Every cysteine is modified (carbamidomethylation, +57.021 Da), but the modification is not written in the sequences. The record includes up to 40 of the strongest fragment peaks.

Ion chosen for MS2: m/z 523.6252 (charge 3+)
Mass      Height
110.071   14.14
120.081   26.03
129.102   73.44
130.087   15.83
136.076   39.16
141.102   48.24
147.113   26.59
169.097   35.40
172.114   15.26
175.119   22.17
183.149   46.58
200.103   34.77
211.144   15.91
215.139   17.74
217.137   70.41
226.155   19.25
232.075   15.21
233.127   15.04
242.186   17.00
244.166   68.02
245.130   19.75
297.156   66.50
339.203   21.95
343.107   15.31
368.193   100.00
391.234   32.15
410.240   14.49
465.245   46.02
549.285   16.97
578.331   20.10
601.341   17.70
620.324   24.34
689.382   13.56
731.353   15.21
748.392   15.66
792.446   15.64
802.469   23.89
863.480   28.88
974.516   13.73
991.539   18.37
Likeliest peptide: PAQAPIQACLKFPK
Estimated confidence: almost certain, 99%
Runners-up: none found
Chemical formula: C72H117N19O18S | Mass error: -0.4 ppm | Bonds covered: 10 of 13 | Precursor neutral mass: 1567.854 Da
Assignments:
- 147.11: y1
- 244.17: y2
- 391.23: y3
- 792.45: y6
- 863.48: y7
- 991.54: y8
- 601.34: y10++
- 169.10: b2
- 297.16: b3
- 368.19: b4
- 465.25: b5
- 578.33: b6
- 129.10: y1-H2O
- 130.09: y1-NH3
- 226.16: y2-H2O
- 974.52: y8-NH3
- 141.10: a2
- 183.15: PI-CO internal
- 200.10: AQ internal
- 211.14: PI internal
- 232.08: AC internal
- 242.19: LK internal
- 245.13: FP internal
- 339.20: PIQ internal
- 410.24: QAPI internal
- 549.29: CLKF internal
- 120.08: Imm-F

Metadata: The sample: run type: standard. Spectra were acquired by HCD fragmentation. The peptides are synthetic standards.